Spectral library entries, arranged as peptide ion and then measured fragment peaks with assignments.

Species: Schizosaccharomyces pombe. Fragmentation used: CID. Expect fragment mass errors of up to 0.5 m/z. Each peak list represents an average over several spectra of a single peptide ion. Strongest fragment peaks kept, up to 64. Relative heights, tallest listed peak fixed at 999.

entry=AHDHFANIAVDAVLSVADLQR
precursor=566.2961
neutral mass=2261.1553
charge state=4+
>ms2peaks
303.20; 47 y2
394.80; 28
416.30; 42 y3
451.30; 39
453.80; 67
454.60; 47
489.30; 57
492.50; 105 b14 3+
506.10; 27
514.30; 25
515.40; 283
516.40; 32
521.50; 133 b15 3+
522.30; 29
530.40; 46
531.30; 248 y4
532.30; 47 y4 iso1
534.50; 26
539.10; 74
539.90; 129
544.80; 40
546.10; 32
548.40; 999
549.30; 126
550.20; 30
550.70; 24
553.00; 24
554.60; 138 b16 3+
555.10; 29
556.90; 92
557.60; 87
578.10; 114 b17 3+
579.20; 24
584.50; 31
585.40; 37
596.30; 35
602.30; 500 y5
603.40; 102 y5 iso1
616.60; 41
632.00; 154 b12 2+
632.40; 52
654.10; 82 b19 3+
667.30; 29
670.00; 26
681.50; 383 b13 2+
682.40; 66
696.80; 63
698.00; 26
701.40; 68 y6
738.00; 139 b14 2+
738.50; 51
741.20; 72
742.20; 36
765.60; 32
772.50; 474 b15-H2O 2+
773.40; 75
781.70; 113 b15 2+
788.40; 103 y7
789.40; 29 y7 iso1
822.10; 36
831.00; 22
883.50; 24 y8-H2O
924.10; 115 b18 2+
925.00; 27
//
Certainty: near certain, 99%

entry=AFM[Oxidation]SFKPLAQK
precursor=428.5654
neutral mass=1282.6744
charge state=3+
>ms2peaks
129.00; 20
185.10; 34
186.20; 13
191.20; 101 a2
192.00; 13
219.10; 63 b2
278.80; 85 y5 2+
300.30; 15
315.20; 22
316.20; 35
332.80; 33
335.00; 14
341.10; 565
342.90; 29 y6 2+
346.20; 20 y3
347.70; 16
355.60; 17
358.10; 25
358.80; 152
364.70; 24 b6 2+
365.50; 16
366.00; 16
370.60; 20
372.30; 24
384.00; 17
392.30; 22
393.40; 21
396.50; 17
400.00; 14
401.10; 29
403.40; 14
405.00; 42
407.40; 52
410.30; 85
411.00; 41
414.10; 14
416.30; 45 y7 2+
417.40; 35
418.90; 81
419.60; 122
420.50; 16
422.10; 16
452.90; 16
460.00; 200 y8 2+
460.90; 21
472.30; 22
501.50; 76
517.00; 24
524.30; 89 y9-H2O 2+
525.00; 20
533.50; 999 y9 2+
534.40; 104
556.40; 149 y5
557.40; 30 y5 iso1
566.30; 13
574.90; 19
577.40; 14
582.30; 43
600.20; 15
607.00; 221 y10 2+
612.10; 13
672.50; 43
725.90; 18
743.60; 35
//
Certainty: near certain, 99%

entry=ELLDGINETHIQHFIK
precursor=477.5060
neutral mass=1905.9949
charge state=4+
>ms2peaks
197.10; 32
199.30; 11
225.10; 57 b2-H2O
226.10; 10
229.10; 17
301.10; 11
310.10; 19
338.20; 72 b3-H2O
339.30; 13
379.00; 12
385.00; 35
395.30; 13
407.20; 20
408.40; 13
412.60; 82
414.50; 16
417.20; 233
418.10; 11
421.30; 11
423.10; 270 y10 3+
423.80; 11
433.40; 11
439.70; 11
441.30; 13
442.10; 35
453.20; 72 b4-H2O
454.30; 22 b4-H2O iso1
459.20; 82
460.30; 158
462.00; 27 y7 2+
463.50; 23
466.10; 20
468.70; 905
469.40; 22
480.00; 22
506.30; 13
510.30; 16
512.30; 260 y8 2+
513.30; 18
518.10; 999 y13 3+
518.80; 31
544.30; 13
549.90; 308 b14 3+ or y14-H2O 3+
550.90; 15
555.90; 373 y14 3+
557.10; 17
559.40; 11
568.20; 12
573.70; 13
576.90; 29 y9 2+
595.20; 13
602.40; 14
607.30; 12
615.00; 21
622.30; 15
623.30; 37 b6-H2O
624.40; 20 b6-H2O iso1
625.30; 29
626.40; 11
634.10; 292 y10 2+
634.90; 31
690.40; 11
719.10; 26 y12 2+
728.40; 19
//
Certainty: near certain, 99%

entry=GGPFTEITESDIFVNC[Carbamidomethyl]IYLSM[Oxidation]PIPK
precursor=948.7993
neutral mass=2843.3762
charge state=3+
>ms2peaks
454.40; 306 y4
601.40; 501 y5
602.40; 103 y5 iso1
676.50; 141 y11 2+
684.30; 150 b7-H2O
688.40; 516 y6
702.40; 214 b7
799.70; 320 y13 2+
801.40; 323 y7
802.60; 113 y7 iso1
838.80; 130
856.30; 131 y14 2+
884.30; 133
884.80; 149 b16 2+
895.30; 219
896.10; 145
913.60; 264 y15 2+
914.40; 224
915.20; 118
918.20; 106
922.80; 239
926.90; 177
927.50; 110
931.00; 247
932.30; 498 b9
933.50; 186
936.80; 174
964.50; 280 y8
997.60; 106
1013.70; 107
1019.60; 102 b10
1022.80; 165 b18 2+
1072.20; 300 y18 2+
1077.70; 171 y9
1078.90; 419 b19 2+
1079.50; 143
1108.50; 173
1113.40; 140
1114.50; 107
1122.60; 405 b20 2+
1123.20; 137
1127.40; 150
1128.60; 129
1187.30; 292
1187.70; 104
1196.30; 265 b21 2+
1197.20; 112
1207.70; 111
1229.50; 185 b12-H2O
1243.60; 124 y21 2+
1247.50; 951 b12
1248.60; 332 b12 iso1
1292.20; 242 b23-H2O 2+
1293.00; 176
1301.20; 999 b23 2+
1302.10; 237
1351.70; 121 y11
1354.60; 355
1355.60; 139
1394.60; 237 b13
1395.60; 129 b13 iso1
1493.60; 492 b14
1494.70; 220 b14 iso1
1669.70; 123
//
Certainty: near certain, 99%